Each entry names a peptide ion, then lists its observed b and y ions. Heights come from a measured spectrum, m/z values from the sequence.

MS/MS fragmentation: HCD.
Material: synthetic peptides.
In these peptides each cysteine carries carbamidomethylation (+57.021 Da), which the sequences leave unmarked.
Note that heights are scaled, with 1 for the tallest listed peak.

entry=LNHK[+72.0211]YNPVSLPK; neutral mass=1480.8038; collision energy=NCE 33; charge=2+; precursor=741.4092
147.113   0.130 <y1>
228.134   0.049 <b2>
244.166   1.000 <y2>
357.250   0.120 <y3>
365.193   0.211 <b3>
421.711   0.046 <b6²⁺>
444.282   0.217 <y4>
470.238   0.072 <b7²⁺>
563.288   0.046 <b9²⁺>
565.309   0.136 <b4>
627.846   0.333 <y10²⁺>
640.403   0.163 <y6>
684.867   0.073 <y11²⁺>
728.373   0.102 <b5>
754.446   0.088 <y7>
842.416   0.305 <b6>
917.509   0.206 <y8>
1038.537   0.037 <b8>
1117.625   0.179 <y9>
1125.569   0.041 <b9>
1238.653   0.083 <b10>
1254.684   0.045 <y10>

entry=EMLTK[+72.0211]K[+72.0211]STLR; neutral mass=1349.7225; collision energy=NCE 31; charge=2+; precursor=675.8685
175.119   0.244 <y1>
261.090   0.474 <b2>
288.203   0.068 <y2>
338.703   0.016 <y5²⁺>
374.174   0.059 <b3>
389.251   0.106 <y3>
438.761   0.114 <y6²⁺>
475.222   0.033 <b4>
476.283   0.491 <y4>
489.285   0.178 <y7²⁺>
545.827   0.090 <y8²⁺>
676.399   1.000 <y5>
875.454   0.002 <b6>
876.515   0.473 <y6>
977.563   0.763 <y7>
1090.647   0.335 <y8>
1221.687   0.003 <y9>

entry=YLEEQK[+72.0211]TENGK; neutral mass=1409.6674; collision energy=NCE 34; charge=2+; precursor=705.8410
147.113   0.168 <y1>
204.134   0.200 <y2>
277.155   0.643 <b2>
318.177   0.346 <y3>
374.695   0.012 <y6²⁺>
406.197   0.156 <b3>
438.725   0.019 <y7²⁺>
447.220   0.318 <y4>
535.240   0.052 <b4>
548.267   0.633 <y5>
624.309   0.023 <y10²⁺>
748.384   0.477 <y6>
863.415   0.039 <b6>
876.442   0.252 <y7>
1005.485   0.496 <y8>
1134.527   1.000 <y9>
1247.611   0.144 <y10>

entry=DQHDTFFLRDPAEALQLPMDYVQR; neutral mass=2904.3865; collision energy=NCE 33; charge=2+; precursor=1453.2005
175.119   0.312 <y1>
303.178   0.047 <y2>
381.152   0.060 <b3>
402.246   0.052 <y3>
496.179   0.108 <b4>
565.309   1.000 <y4>
597.226   0.070 <b5>
680.336   0.046 <y5>
744.295   0.054 <b6>
822.376   0.057 <b14²⁺>
878.918   0.027 <b15²⁺>
908.429   0.170 <y7>
1004.447   0.055 <b8>
1021.514   0.072 <y8>
1149.572   0.054 <y9>
1160.548   0.096 <b9>
1205.615   0.113 <y20²⁺>
1262.656   0.038 <y10>
1275.575   0.351 <b10>
1333.693   0.077 <y11>
1572.708   0.030 <b13>
1630.826   0.382 <y14>
1745.853   0.031 <y15>
1884.887   0.027 <b16>

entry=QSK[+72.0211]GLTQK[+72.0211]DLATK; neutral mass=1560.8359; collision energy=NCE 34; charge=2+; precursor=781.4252
147.113   0.406 <y1>
216.098   0.119 <b2>
248.160   0.467 <y2>
319.198   0.332 <y3>
416.214   0.176 <b3>
432.282   0.309 <y4>
473.235   0.074 <b4>
547.309   0.362 <y5>
673.880   0.084 <y11²⁺>
717.396   0.516 <y12²⁺>
747.425   0.434 <y6>
875.483   0.348 <y7>
976.531   0.924 <y8>
1089.615   0.207 <y9>
1146.636   1.000 <y10>
1346.753   0.228 <y11>
1433.785   0.060 <y12>